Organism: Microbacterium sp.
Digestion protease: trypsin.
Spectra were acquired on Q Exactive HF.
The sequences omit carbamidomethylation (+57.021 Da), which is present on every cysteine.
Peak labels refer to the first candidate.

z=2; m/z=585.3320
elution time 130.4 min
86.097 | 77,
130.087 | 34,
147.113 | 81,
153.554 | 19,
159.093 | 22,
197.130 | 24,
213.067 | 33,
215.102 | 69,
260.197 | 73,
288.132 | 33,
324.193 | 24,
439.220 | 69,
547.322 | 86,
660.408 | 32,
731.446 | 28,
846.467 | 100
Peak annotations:
imm(L/I) 86.097
y1-NH3 130.087
y1 147.113
imm(W) 159.093
a2 197.130
int. VD 215.102
y2 260.197
int. TW 288.132
b3 324.193
b4 439.220
y4 547.322
y5 660.408
y6 731.446
y7 846.467
Best candidate: (-17.03)-QLVDALTWLK - 99%
PTMs: cyclisation to pyroglutamate on the N-terminus | Molecular formula: C56H88N12O15 | Precursor mass error: +0.2 ppm | Backbone bonds with an ion: 6 of 9 | Protein match: Glutamate--tRNA ligase (gltX, A0A4Y4B246) | Location: 69-78 | Neutral mass: 1168.649 Da | Order not fixed by the main ion series: Q1-V3, T7-W8